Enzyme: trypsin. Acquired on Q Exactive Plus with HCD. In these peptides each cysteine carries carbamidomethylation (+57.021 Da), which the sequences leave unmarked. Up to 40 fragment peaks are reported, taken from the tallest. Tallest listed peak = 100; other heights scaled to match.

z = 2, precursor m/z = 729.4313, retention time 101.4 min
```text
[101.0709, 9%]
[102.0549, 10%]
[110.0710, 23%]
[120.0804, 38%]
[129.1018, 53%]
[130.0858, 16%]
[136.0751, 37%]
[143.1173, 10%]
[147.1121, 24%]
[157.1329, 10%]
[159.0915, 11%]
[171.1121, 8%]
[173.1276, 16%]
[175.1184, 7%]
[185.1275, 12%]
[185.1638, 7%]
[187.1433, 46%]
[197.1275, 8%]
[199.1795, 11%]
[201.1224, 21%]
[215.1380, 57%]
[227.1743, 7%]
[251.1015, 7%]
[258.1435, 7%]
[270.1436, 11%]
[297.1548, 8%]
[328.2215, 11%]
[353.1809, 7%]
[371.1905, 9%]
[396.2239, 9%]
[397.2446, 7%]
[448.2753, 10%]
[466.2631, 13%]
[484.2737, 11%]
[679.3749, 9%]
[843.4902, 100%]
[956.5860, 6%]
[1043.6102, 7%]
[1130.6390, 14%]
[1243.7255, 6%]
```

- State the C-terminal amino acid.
  Lysine (K)

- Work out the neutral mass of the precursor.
  Mass (neutral) 1456.848 Da, computed as (m/z − 1.00728) × 2.

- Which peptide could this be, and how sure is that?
  TLLSSIPGAAVTSIK [0.99]

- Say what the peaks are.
  m/z 843.49: y9
m/z 215.14: b2
m/z 129.10: y1-H2O
m/z 187.14: a2
m/z 147.11: y1
m/z 201.12: int(LS)
m/z 130.09: y1-NH3
m/z 173.13: int(LS-CO)
m/z 1130.64: y12
m/z 199.18: int(LL-CO)
m/z 328.22: b3
m/z 484.27: b5-H2O
m/z 448.28: y4
m/z 143.12: int(AV-CO)
m/z 396.22: int(PGAAV)
m/z 297.15: int(PGAA)
m/z 171.11: int(AV)
m/z 197.13: b2-H2O
m/z 227.17: int(LL)
m/z 1043.61: y11
m/z 397.24: b4-H2O
m/z 956.59: y10
m/z 1243.73: y13

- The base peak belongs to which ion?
  Identity of m/z 843.4902: y9 - the last 9 residues (PGAAVTSIK), charge 1+.